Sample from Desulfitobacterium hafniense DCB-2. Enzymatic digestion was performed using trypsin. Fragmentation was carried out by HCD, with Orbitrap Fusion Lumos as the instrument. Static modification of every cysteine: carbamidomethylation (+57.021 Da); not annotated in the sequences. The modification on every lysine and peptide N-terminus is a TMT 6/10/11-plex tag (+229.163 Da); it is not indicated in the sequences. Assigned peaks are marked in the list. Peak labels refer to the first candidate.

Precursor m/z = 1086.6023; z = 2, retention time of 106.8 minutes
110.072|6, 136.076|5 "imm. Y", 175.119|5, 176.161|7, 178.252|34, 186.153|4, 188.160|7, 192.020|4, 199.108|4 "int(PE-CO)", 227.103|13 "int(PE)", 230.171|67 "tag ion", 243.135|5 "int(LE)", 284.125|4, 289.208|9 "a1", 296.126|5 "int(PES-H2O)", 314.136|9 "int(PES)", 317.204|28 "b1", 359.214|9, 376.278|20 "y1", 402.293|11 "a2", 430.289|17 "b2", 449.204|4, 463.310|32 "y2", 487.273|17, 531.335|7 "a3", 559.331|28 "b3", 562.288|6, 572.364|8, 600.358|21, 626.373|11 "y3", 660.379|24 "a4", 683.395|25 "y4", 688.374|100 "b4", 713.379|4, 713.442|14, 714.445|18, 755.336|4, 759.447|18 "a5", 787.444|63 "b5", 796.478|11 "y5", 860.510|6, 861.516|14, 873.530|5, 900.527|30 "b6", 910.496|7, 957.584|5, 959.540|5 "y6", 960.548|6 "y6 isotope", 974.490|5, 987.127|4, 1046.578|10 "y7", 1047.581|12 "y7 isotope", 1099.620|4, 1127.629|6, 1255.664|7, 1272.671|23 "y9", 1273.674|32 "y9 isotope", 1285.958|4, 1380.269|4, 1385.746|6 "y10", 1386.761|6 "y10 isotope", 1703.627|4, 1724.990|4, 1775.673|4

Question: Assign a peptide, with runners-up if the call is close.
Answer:
1. SLEEVLPESYLGYSK, very high, 99%

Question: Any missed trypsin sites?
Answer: No missed sites.

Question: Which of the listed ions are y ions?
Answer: y1, y2, y3, y4, y5, y6, y7, y9 and y10.